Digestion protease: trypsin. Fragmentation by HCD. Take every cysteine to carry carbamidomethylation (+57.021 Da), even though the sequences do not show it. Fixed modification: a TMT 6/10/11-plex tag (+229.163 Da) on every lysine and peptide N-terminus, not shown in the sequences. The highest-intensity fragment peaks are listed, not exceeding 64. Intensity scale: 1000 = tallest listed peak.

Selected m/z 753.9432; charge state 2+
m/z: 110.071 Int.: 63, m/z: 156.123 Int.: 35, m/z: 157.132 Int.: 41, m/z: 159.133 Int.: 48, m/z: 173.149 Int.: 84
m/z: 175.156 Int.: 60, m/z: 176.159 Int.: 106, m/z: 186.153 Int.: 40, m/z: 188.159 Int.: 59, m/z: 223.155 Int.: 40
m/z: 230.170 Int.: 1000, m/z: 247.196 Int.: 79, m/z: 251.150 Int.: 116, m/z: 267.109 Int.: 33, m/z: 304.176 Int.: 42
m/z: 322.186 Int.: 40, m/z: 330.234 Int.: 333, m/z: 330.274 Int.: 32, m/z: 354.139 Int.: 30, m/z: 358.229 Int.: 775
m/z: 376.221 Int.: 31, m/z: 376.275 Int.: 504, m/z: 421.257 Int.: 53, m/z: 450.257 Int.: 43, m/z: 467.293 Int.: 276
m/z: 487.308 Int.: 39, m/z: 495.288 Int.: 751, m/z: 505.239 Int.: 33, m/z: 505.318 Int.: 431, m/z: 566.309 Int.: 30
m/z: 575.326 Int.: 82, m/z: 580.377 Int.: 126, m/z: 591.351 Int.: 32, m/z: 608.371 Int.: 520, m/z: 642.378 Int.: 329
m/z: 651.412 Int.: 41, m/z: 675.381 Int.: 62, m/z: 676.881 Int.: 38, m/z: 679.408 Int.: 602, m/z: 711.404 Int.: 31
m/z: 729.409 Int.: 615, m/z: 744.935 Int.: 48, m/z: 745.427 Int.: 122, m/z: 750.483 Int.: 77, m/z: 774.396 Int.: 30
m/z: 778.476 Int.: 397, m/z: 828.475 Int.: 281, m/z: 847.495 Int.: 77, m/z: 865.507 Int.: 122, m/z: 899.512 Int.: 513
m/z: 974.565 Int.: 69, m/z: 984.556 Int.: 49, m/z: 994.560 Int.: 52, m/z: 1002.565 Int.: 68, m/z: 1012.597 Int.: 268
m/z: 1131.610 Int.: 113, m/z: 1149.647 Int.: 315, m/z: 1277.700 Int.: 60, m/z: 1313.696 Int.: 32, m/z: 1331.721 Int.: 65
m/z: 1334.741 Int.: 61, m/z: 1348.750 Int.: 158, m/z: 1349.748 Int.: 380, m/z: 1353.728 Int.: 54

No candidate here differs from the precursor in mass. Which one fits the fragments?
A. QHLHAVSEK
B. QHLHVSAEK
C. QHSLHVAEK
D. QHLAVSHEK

QHLAVSHEK, listed as D.

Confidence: near certain, 99%
Peak annotations:
* 110.071 = immonium H
* 223.155 = int. HL-CO
* 230.170 = whole tag
* 251.150 = int. HL
* 267.109 = int. HE
* 322.186 = int. HLA
* 330.234 = a1
* 354.139 = int. SHE
* 358.229 = b1
* 376.275 = y1
* 421.257 = int. HLAV
* 450.257 = y6^2+
* 467.293 = a2
* 487.308 = y2-H2O
* 495.288 = b2
* 505.318 = y2
* 566.309 = b8^2+
* 580.377 = a3
* 608.371 = b3
* 642.378 = y3
* 651.412 = a4
* 679.408 = b4
* 711.404 = y4-H2O
* 729.409 = y4
* 744.935 = parent-H2O^2+
* 745.427 = parent-NH3^2+
* 750.483 = a5
* 778.476 = b5
* 828.475 = y5
* 847.495 = b6-H2O
* 865.507 = b6
* 899.512 = y6
* 984.556 = b7-H2O
* 1002.565 = b7
* 1012.597 = y7
* 1131.610 = b8
* 1149.647 = y8